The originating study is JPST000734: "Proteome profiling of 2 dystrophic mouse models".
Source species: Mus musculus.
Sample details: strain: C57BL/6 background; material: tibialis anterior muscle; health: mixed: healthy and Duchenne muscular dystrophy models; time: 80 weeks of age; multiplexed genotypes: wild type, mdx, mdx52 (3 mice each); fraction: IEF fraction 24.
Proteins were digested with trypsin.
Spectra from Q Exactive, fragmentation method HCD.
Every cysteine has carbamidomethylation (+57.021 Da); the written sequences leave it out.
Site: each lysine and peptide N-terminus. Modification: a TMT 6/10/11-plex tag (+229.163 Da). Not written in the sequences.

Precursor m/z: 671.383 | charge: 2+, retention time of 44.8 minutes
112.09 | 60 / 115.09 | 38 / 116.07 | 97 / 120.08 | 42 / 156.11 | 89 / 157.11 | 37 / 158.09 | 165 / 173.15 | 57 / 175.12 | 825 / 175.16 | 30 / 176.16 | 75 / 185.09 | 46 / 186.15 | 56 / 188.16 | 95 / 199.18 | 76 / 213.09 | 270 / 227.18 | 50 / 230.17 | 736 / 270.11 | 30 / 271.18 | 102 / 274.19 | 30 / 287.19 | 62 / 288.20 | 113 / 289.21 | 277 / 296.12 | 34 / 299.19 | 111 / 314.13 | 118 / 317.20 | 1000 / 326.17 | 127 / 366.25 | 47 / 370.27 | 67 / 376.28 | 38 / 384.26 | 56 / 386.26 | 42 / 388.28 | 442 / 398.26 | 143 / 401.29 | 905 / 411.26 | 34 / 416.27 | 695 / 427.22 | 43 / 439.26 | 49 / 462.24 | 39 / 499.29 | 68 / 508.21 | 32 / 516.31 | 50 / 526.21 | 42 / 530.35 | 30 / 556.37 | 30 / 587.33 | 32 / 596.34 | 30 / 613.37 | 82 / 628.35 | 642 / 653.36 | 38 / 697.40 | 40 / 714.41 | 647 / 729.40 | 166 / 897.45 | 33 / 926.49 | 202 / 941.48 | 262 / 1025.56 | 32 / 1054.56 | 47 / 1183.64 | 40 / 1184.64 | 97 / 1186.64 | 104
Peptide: SVPDTPDLLR
Probability correct: 0.99
Competing matches: none close
Modified residues: only the fixed ones | Chemical formula: C56[13C]4H101N14[15N]O19 | Matched intensity: 85% | Bonds covered: 8 of 9 | Protein: Nebulin (Neb, A0A571BF58) | Protein's organism: Mus musculus
Annotation: y1 175.12 | y2 288.20 | y3 401.29 | y4 516.31 | y5 613.37 | y6 714.41 | y8 926.49 | y9 1025.56 | b1 317.20 | b2 416.27 | b4 628.35 | b5 729.40 | b7 941.48 | b8 1054.56 | y1-18 157.11 | y1-17 158.09 | y2-17 271.18 | y3-17 384.26 | y4-17 499.29 | y5-17 596.34 | b2-18 398.26 | a1 289.21 | a2 388.28 | int. PD-28 185.09 | int. LL-28 199.18 | int. PD 213.09 | int. LL 227.18 | int. PDT-18 296.12 | int. PDT 314.13 | int. PDL 326.17 | int. TPDL 427.22 | int. PDLL 439.26 | int. PDTPD 526.21 | imm. R-17 112.09 | whole tag 230.17